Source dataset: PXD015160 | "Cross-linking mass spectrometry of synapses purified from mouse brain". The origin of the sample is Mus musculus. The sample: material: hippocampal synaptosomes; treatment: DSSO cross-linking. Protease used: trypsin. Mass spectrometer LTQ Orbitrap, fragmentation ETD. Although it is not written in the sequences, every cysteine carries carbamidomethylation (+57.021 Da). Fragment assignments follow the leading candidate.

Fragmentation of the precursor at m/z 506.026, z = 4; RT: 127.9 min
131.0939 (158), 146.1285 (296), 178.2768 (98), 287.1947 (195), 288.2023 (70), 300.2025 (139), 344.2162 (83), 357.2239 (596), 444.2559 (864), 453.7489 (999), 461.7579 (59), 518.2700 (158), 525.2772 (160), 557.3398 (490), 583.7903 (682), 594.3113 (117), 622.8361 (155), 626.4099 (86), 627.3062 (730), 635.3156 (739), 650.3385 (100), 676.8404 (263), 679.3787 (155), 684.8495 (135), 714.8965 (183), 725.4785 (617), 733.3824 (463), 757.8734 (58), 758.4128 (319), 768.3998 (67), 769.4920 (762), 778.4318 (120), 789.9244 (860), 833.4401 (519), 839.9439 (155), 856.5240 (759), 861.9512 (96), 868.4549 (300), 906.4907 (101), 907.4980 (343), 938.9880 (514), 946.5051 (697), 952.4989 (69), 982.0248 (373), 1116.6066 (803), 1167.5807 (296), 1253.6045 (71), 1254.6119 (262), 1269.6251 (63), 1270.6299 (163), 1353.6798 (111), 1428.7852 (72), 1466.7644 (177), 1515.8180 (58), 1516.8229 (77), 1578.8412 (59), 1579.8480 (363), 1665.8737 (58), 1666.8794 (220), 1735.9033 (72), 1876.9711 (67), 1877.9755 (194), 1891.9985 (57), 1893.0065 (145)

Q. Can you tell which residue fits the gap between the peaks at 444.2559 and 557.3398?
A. The distance between the peaks is 113.0839, which fits the residue mass of leucine or isoleucine (L/I), 113.0841.

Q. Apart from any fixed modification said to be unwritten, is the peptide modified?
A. The answer is no.

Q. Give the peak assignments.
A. 1269.6251 y11, 131.0939 z1, 287.1947 z2, 344.2162 z3, 594.3113 z5, 778.4318 z7, 906.4907 z8, 453.7489 z8²⁺, 518.2700 z9²⁺, 583.7903 z10²⁺, 1253.6045 z11, 627.3062 z11²⁺, 676.8404 z12²⁺, 733.3824 z13²⁺, 1578.8412 z14, 789.9244 z14²⁺, 1665.8737 z15, 833.4401 z15²⁺, 861.9512 z16²⁺, 1876.9711 z18, 938.9880 z18²⁺, 146.1285 c1, 300.2025 c3, 357.2239 c4, 444.2559 c5, 557.3398 c6, 769.4920 c8, 856.5240 c9, 1116.6066 c11, 622.8361 c12²⁺, 679.3787 c13²⁺, 1428.7852 c14, 714.8965 c14²⁺, 1515.8180 c15, 758.4128 c15²⁺, 839.9439 c16²⁺, 1735.9033 c17, 868.4549 c17²⁺, 1891.9985 c18, 946.5051 c18²⁺, 288.2023 z2+H, 907.4980 z8+H, 1167.5807 z10+H, 1254.6119 z11+H, 1353.6798 z12+H, 1466.7644 z13+H, 1579.8480 z14+H, 1666.8794 z15+H, 1877.9755 z18+H, 1516.8229 c15 13C

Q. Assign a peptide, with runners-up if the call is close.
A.
1. KGPGSLLVSMEQLASYGRK | confident, 99%

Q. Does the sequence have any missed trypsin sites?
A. Cleavage did not occur after K1 and R18; the total is 2.